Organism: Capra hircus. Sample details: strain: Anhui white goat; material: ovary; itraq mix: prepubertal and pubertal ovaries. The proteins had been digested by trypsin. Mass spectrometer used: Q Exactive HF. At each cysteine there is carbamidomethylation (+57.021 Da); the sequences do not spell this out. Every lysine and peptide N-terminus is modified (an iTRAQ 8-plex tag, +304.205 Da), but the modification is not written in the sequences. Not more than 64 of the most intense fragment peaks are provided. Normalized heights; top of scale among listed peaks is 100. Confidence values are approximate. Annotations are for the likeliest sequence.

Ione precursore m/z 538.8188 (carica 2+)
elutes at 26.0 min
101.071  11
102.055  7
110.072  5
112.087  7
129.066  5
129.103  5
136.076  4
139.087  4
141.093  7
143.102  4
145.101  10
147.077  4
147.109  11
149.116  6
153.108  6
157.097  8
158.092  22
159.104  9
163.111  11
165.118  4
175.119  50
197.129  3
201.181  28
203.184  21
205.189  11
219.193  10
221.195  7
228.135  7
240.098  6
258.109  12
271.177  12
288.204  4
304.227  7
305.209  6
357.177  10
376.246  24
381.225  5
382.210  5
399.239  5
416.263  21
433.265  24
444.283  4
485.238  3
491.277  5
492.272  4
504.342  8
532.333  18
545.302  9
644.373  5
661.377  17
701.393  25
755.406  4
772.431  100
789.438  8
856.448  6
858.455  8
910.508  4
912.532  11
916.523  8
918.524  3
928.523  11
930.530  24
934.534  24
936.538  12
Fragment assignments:
101.071	imm. Q
102.055	imm. E
112.087	imm. R-17
158.092	y1-17
175.119	y1
271.177	y2-17
288.204	y2
357.177	int VEQ
376.246	b1
399.239	y3-17
416.263	y3
433.265	b2
504.342	a3
532.333	b3
545.302	y4
644.373	y5
661.377	b4
701.393	y6
789.438	b5
Best hit: AGVEQLR, probability 0.99
Calculated mass: 1075.6293 Da
Order not shown by the fragments: none